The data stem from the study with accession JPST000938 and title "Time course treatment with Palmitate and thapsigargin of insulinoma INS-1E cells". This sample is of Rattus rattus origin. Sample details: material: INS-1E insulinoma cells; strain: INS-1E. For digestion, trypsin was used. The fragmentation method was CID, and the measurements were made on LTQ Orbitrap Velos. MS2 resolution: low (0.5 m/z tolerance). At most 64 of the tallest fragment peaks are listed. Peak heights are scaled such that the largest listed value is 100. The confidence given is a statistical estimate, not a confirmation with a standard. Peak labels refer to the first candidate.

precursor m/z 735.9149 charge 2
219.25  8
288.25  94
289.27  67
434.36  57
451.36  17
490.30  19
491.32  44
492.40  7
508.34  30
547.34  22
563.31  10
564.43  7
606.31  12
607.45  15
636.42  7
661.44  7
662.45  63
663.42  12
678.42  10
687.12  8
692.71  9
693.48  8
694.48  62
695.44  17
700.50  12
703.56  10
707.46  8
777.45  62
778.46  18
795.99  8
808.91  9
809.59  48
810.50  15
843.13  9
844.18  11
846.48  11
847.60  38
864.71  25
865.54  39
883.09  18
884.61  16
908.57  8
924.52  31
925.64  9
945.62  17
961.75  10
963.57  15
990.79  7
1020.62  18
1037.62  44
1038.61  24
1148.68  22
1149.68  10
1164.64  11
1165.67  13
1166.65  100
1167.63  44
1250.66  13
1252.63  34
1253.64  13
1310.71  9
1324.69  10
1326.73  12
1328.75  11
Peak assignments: b(1) (434.36), y(1) (451.36), y(2)-H2O (490.30), y(2)-NH3 (491.32), y(2)-NH3 M+1 (492.40), y(2) (508.34), b(2) (547.34), y(3) (607.45), b(3) (662.45), b(3) M+1 (663.42), y(4) (694.48), y(4) M+1 (695.44), b(4) (777.45), b(4) M+1 (778.46), y(5) (809.59), y(5) M+1 (810.50), b(5)-H2O (846.48), y(6) (924.52), y(6) M+1 (925.64), b(6)-H2O (945.62), b(6) (963.57), b(7) (1020.62), y(7) (1037.62), y(7) M+1 (1038.61)
First choice: [iTRAQ8plex]-EIDDSVGK[iTRAQ8plex] (confident)
Modified residues: an iTRAQ 8-plex tag on the N-terminus and an iTRAQ 8-plex tag on K8
Calculated monoisotopic mass: 1469.8187 Da
Intensity explained: 47%
Cleavages seen: 7 of 7
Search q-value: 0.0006
Source protein: N-acetylgalactosamine-6-sulfatase (Galns, Q32KJ6)
Precursor neutral mass: 1469.815 Da
Order not fixed by the main ion series: none